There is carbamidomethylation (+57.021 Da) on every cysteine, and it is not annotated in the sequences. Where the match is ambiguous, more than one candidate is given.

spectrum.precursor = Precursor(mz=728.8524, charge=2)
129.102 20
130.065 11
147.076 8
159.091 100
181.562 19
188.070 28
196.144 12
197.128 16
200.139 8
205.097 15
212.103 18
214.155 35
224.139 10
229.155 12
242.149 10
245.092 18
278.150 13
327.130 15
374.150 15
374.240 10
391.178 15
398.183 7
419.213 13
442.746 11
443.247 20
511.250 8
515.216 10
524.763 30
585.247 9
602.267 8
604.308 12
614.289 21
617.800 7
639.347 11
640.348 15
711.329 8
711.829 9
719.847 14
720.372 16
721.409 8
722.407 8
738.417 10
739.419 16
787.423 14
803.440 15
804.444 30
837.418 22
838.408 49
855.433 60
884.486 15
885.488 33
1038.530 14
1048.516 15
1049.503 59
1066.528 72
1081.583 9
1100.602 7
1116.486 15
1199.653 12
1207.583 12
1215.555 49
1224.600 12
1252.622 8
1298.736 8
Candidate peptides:
1. QIVNREDPNWW, very strong
Elemental formula: C66H93N19O19; Monoisotopic mass: 1455.6895 Da; Precursor error: +0.5 ppm; Matched intensity: 55%; Protein match: Protein PALS2 (PALS2, Q9NZW5); Residues whose order the peaks leave open: Q1-I2, N4-D7, P8-N9
What each peak is: imm. W at 159.091 | y1 at 205.097 | int(PN) at 212.103 | a2 at 214.155 | b2-18 at 224.139 | b2 at 242.149 | int(DPN) at 327.130 | y2 at 391.178 | int(PNW) at 398.183 | b7-18(2+) at 419.213 | b9-18(2+) at 524.763 | y4-17 at 585.247 | y4 at 602.267 | b10-18(2+) at 617.800 | precursor-18(2+) at 719.847 | b7-18 at 837.418 | b7-17 at 838.408 | b7 at 855.433 | a9 at 1038.530 | b9-18 at 1048.516 | b9-17 at 1049.503 | b9 at 1066.528 | y8 at 1116.486 | y9 at 1215.555

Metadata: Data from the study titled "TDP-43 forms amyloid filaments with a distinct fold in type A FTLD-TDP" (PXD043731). Taxonomy: Homo sapiens. Proteolytic enzyme: chymotrypsin. Spectra were acquired by HCD fragmentation; the instrument was Orbitrap Eclipse.